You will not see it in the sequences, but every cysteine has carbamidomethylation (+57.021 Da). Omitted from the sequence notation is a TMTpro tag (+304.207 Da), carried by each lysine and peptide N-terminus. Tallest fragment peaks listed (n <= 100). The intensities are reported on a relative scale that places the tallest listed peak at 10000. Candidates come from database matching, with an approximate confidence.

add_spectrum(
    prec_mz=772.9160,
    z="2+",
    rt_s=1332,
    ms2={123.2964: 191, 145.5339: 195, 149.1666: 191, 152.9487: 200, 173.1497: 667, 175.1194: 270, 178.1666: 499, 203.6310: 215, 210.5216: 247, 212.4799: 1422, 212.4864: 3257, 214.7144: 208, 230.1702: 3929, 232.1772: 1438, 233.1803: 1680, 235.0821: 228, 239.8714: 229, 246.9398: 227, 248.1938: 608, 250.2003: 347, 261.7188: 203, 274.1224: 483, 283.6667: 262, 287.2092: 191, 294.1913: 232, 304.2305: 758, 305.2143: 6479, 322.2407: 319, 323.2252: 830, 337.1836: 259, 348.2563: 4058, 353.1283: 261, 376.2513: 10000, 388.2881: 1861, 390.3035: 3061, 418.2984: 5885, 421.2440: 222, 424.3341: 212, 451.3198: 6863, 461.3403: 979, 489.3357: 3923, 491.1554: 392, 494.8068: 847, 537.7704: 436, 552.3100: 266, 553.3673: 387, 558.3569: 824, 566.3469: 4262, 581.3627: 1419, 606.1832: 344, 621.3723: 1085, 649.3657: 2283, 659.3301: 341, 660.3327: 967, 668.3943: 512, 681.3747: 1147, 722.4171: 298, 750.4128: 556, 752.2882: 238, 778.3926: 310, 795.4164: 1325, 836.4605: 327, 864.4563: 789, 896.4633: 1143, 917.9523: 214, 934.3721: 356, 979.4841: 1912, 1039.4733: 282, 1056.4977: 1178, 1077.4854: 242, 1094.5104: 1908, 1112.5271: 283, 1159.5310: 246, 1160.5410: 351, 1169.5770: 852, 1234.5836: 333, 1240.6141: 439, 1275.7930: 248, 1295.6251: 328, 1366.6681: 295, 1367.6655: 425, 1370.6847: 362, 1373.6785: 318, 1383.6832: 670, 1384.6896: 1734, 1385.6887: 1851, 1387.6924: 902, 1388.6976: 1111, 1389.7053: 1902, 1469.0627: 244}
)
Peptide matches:
1) ALCTNDDK (prob. 99%)
Chemical formula: C52[13C]14H111N13[15N]4O22S | Precursor mass error: +0.8 ppm | Observed mass: 1543.817 Da
Fragment annotation: 274.12 (internal LC); 305.21 (cleaved tag); 348.26 (a1); 376.25 (b1); 451.32 (y1); 461.34 (a2); 489.34 (b2); 491.16 (internal CTND); 566.35 (y2); 621.37 (a3); 649.37 (b3); 681.37 (y3); 722.42 (a4); 750.41 (b4); 778.39 (y4-NH3); 795.42 (y4); 836.46 (a5); 864.46 (b5); 896.46 (y5); 979.48 (b6); 1039.47 (y6-NH3); 1056.50 (y6); 1077.49 (b7-NH3); 1094.51 (b7); 1169.58 (y7)

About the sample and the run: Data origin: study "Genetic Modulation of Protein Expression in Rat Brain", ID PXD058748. In terms of species, the sample is from Rattus norvegicus. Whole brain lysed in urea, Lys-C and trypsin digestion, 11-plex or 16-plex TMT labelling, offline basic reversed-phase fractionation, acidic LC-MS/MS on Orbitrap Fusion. Sample details: material: whole brain. Enzyme used for proteolysis: trypsin. Spectra were acquired by HCD fragmentation; the instrument was Orbitrap Fusion.